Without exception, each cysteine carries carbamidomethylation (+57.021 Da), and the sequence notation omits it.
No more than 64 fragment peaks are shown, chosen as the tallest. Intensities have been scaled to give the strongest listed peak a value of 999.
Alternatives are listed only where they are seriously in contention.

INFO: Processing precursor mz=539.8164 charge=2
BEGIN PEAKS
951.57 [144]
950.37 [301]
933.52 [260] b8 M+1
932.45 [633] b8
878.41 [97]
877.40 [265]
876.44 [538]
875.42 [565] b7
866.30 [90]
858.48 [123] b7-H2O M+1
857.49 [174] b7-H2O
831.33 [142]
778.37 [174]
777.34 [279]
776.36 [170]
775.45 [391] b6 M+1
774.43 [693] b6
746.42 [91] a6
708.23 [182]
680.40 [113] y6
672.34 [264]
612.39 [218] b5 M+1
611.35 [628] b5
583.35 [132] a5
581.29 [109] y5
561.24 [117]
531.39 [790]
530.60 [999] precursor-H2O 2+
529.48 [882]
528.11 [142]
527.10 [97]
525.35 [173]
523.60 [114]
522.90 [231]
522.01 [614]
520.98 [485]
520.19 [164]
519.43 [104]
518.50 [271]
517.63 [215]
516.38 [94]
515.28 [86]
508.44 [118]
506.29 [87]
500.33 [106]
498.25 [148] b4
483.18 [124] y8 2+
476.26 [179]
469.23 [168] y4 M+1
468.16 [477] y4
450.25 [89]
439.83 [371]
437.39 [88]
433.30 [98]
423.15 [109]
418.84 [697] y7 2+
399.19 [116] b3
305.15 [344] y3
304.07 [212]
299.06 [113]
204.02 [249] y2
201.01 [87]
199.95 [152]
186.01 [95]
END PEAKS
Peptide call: IERVIYTGK
How sure: 99%
PTMs: none; Molecular formula: C49H83N13O14; Theoretical neutral mass: 1077.6182 Da; Precursor error: +0.0 ppm; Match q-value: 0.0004; Observed mass: 1077.618 Da

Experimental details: The peptides result from digestion with trypsin. These are CID spectra acquired on LTQ Orbitrap Elite. MS2 resolution: low (0.5 m/z tolerance).